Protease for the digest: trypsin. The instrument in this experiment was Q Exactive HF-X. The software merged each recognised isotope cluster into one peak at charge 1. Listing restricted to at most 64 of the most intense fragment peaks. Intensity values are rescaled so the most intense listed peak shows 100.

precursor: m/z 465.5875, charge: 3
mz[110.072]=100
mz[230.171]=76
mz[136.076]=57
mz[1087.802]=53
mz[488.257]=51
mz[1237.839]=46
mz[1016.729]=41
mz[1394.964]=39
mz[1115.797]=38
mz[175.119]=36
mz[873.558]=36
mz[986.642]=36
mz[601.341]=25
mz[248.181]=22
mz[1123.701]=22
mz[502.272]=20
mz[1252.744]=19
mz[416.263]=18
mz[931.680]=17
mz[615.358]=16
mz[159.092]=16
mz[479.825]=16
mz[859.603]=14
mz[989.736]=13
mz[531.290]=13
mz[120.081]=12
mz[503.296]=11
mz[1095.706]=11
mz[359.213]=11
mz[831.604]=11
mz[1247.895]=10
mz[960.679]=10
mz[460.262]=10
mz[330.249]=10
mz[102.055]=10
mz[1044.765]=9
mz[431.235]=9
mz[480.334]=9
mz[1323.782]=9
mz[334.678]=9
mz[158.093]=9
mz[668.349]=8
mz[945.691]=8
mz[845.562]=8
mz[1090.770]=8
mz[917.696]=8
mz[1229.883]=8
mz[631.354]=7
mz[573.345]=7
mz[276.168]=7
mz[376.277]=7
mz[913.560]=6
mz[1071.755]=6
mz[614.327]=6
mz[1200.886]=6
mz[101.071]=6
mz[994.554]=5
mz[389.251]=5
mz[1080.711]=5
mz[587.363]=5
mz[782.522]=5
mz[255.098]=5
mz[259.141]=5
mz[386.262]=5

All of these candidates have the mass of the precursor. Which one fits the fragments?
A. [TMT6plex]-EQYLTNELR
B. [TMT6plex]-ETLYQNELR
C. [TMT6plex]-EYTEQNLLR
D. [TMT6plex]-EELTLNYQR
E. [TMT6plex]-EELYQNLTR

Option: E; peptide: [TMT6plex]-EELYQNLTR. The counts of b and y ions that match are 3 for A, 5 for B, 2 for C, 4 for D and 8 for E.

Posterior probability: 99%
Fragment annotation:
| m/z | ion |
|---|---|
| 101.071 | Q immonium |
| 102.055 | E immonium |
| 136.076 | Y immonium |
| 158.093 | y1-NH3 |
| 175.119 | y1 |
| 230.171 | whole tag |
| 259.141 | y2-NH3 |
| 276.168 | y2 |
| 359.213 | b1 |
| 389.251 | y3 |
| 460.262 | a2 |
| 488.257 | b2 |
| 503.296 | y4 |
| 573.345 | a3 |
| 601.341 | b3 |
| 614.327 | y5-NH3 |
| 631.354 | y5 |